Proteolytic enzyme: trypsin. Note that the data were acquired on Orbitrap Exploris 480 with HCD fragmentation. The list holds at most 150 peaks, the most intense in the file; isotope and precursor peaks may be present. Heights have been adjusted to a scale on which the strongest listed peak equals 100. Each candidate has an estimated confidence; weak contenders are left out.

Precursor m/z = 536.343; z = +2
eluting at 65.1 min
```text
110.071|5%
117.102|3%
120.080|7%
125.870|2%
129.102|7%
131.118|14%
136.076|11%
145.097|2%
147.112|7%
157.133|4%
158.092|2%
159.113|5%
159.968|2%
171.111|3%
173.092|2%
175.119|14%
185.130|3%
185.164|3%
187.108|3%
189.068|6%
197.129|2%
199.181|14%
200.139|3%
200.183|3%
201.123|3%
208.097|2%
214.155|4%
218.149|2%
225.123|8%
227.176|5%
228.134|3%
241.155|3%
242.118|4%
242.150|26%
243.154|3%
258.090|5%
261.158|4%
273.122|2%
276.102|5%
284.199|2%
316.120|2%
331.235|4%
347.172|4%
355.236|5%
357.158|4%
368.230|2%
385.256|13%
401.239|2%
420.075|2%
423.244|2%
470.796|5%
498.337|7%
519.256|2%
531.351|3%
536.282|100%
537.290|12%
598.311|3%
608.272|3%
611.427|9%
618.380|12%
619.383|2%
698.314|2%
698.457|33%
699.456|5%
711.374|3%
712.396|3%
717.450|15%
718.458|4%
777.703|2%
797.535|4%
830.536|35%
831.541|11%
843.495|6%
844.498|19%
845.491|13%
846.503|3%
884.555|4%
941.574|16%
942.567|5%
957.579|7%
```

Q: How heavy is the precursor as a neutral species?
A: That works out to 1070.671 Da: (m/z − 1.00728) × 2.

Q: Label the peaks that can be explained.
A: y1-H2O = 129.102 | y1 = 147.112 | y2-H2O = 200.139 | y2-NH3 = 201.123 | a2 = 214.155 | y2 = 218.149 | b2-NH3 = 225.123 | b2 = 242.150 | b2 iso1 = 243.154 | y3 = 331.235 | b3 = 355.236 | int SSIL = 401.239 | y9-H2O++ = 470.796 | y5 = 531.351 | y6 = 618.380 | y6 iso1 = 619.383 | y7 = 717.450 | y7 iso1 = 718.458 | y8 = 830.536 | y8 iso1 = 831.541 | y9-NH3 = 941.574

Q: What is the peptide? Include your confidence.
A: LQLVSSILAK 99%
Probably co-isolated: MGSVSLIPLR, charge 2, m/z 536.81; its peaks: y1 = 175.119 | b2 = 189.068 | b3 = 276.102 | y3 = 385.256 | y4 = 498.337 | y5 = 611.427 | y6 = 698.457 | y8 = 884.555